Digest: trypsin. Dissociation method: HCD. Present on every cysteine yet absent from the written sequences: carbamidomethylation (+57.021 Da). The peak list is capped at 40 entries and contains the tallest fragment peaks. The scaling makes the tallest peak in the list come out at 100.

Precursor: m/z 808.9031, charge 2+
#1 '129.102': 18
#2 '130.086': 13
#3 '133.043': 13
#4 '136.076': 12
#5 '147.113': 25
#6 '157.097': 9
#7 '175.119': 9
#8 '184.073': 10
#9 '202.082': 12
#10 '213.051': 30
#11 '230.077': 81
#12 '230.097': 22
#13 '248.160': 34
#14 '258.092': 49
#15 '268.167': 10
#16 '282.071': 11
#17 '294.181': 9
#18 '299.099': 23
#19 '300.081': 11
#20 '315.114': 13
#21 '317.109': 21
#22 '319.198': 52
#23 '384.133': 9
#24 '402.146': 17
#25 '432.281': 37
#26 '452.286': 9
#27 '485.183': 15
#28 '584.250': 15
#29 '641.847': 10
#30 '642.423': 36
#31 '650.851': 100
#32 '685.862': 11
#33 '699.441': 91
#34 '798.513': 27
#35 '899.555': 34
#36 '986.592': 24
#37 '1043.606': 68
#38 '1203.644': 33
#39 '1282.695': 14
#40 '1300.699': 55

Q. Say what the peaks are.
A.
- 147.113: y1
- 248.160: y2
- 319.198: y3
- 432.281: y4
- 642.423: y6
- 699.441: y7
- 798.513: y8
- 899.555: y9
- 986.592: y10
- 1043.606: y11
- 1203.644: y12
- 1300.699: y13
- 650.851: y13^2+
- 230.077: b2
- 317.109: b3
- 129.102: y1-18
- 130.086: y1-17
- 1282.695: y13-18
- 641.847: y13-18^2+
- 685.862: y14-17^2+
- 213.051: b2-17
- 299.099: b3-18
- 300.081: b3-17
- 202.082: a2
- 157.097: internal-VG
- 230.097: internal-PC-28
- 258.092: internal-PC
- 268.167: internal-GPI
- 315.114: internal-PCG
- 402.146: internal-SPCG
- 133.043: imm C(cam)

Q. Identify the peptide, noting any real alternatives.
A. NDSPCGSTVGPILATK
Reliability: 99%
Competing matches: -

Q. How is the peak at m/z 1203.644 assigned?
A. The peak at m/z 1203.644 belongs to y12, i.e. the last 12 residues (CGSTVGPILATK), charge 1+.